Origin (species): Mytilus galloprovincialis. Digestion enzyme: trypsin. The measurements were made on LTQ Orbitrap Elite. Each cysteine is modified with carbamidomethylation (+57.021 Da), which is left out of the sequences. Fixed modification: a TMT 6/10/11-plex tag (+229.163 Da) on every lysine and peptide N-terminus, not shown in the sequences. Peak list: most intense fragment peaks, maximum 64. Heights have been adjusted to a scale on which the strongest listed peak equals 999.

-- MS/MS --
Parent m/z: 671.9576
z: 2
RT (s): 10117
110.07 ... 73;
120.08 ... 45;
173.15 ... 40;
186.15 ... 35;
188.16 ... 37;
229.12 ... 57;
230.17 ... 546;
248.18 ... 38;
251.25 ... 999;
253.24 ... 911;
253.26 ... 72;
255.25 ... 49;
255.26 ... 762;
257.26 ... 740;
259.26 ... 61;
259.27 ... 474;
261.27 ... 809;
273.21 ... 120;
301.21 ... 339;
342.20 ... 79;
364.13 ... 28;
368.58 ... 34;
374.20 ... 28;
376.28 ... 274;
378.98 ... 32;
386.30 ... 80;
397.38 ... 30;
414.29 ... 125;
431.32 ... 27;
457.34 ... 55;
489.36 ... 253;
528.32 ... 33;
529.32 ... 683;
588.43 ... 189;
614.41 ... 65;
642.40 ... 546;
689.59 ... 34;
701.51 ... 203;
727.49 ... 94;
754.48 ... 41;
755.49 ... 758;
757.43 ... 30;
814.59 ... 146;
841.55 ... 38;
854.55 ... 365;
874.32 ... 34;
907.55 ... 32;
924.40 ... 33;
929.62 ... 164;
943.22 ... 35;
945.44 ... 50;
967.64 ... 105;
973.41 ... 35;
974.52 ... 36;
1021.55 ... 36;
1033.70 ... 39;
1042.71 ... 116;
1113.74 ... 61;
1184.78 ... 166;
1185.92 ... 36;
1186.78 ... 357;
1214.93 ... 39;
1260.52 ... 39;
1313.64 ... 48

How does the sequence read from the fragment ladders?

Precursor m/z 671.9576 at 2+ works out to 1341.901 Da neutral mass.

y series, C-terminal end first, starting from the mass of water plus a proton (19.018):
y1 376.28: +357.26 = K(+229.16)
y2 489.36: +113.08 = L/I
y3 588.43: +99.07 = V
y4 701.51: +113.08 = L/I
y5 814.59: +113.08 = L/I
y6 929.62: +115.03 = D
y7 1042.71: +113.09 = L/I
The gap from the last y ion to the whole peptide (MH+) is 300.20, which corresponds to A with the terminal +229.16

Series: b; read from: N-terminus; start: a proton (1.007):
b1 301.21: +300.20 = A with the terminal +229.16
b2 414.29: +113.08 = L/I
b3 529.32: +115.03 = D
b4 642.40: +113.08 = L/I
b5 755.49: +113.09 = L/I
b6 854.55: +99.06 = V
b7 967.64: +113.09 = L/I
Delta mass, final b ion to full peptide (MH+ minus water): 357.26 = K(+229.16)

Spectrum assigned to AIDLLVIK (calc. 1341.900 Da). Note that the steps do not separate L from I.

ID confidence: very high, 99%
Peak annotations: 755.49 [b(5)+], 529.32 [b(3)+], 230.17 [intact tag], 642.40 [b(4)+], 854.55 [b(6)+], 301.21 [b(1)+], 376.28 [y(1)+], 489.36 [y(2)+], 701.51 [y(4)+], 588.43 [y(3)+], 929.62 [y(6)+], 814.59 [y(5)+], 414.29 [b(2)+], 273.21 [a(1)+], 1042.71 [y(7)+], 967.64 [b(7)+], 727.49 [a(5)+], 386.30 [a(2)+], 342.20 [int(IDL)], 614.41 [a(4)+]